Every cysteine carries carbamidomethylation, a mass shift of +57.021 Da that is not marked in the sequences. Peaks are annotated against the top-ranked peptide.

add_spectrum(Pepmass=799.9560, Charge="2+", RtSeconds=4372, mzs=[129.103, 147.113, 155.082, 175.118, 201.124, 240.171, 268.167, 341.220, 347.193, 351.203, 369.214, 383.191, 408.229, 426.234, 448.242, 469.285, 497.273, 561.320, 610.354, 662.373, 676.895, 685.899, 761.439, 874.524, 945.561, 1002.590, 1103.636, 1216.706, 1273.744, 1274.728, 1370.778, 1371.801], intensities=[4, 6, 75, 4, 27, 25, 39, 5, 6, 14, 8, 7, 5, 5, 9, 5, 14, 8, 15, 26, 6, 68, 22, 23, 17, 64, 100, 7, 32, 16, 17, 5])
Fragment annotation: y1 (147.113), y3 (347.193), y4 (448.242), y5 (561.320), y6 (662.373), y7 (761.439), y8 (874.524), y9 (945.561), y10 (1002.590), y11 (1103.636), y12 (1216.706), y13 (1273.744), y14 (1370.778), y14++ (685.899), b4 (383.191), y1-H2O (129.103), y14-H2O++ (676.895), a2 (201.124), internal PG (155.082), internal IPG (268.167), internal GALV (341.220), internal PGIT (369.214), internal PGITG (426.234), internal PGITGA (497.273)
Putative peptide: DIPGITGALVTLTAEK
Certainty: 99%
PTMs: none
Chemical formula: C71H123N17O24
Error: +3.0 ppm
Intensity explained: 87%
Cleavages seen: 13 of 15
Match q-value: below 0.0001
From protein: Iron-sulfur cluster carrier protein (BruAb1_0057, Q57FV9)
Stretches of unproven order: D1-I2, A14-E15

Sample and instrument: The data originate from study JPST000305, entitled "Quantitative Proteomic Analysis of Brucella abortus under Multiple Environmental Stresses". The analysed material came from Brucella abortus. Conditions of this sample: strain: 104-M; material: cells. Protein cleavage by trypsin. Source instrument: Q Exactive.